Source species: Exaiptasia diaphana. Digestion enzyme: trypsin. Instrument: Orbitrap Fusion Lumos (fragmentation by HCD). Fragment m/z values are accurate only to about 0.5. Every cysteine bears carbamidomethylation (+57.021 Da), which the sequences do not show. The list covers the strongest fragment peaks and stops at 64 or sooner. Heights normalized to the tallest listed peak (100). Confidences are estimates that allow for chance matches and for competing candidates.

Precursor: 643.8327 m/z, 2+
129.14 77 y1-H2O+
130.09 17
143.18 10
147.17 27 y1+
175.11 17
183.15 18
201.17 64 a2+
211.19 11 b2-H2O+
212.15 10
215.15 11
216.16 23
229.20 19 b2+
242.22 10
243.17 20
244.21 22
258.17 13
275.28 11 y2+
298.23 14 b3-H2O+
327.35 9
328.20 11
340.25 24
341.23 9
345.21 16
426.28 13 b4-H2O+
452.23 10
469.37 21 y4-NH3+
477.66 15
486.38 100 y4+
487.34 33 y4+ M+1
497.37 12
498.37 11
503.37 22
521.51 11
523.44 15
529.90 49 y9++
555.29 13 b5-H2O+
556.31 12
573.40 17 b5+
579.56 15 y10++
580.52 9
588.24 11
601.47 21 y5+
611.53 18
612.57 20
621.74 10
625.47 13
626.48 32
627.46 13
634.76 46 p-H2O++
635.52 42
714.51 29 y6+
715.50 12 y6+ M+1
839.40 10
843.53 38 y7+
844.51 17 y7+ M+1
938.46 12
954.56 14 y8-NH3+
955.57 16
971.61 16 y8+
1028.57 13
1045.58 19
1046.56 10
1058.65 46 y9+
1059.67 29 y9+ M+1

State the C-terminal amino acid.
K, lysine.

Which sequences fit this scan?
1) EVSQELDPNKK [secure, 99%]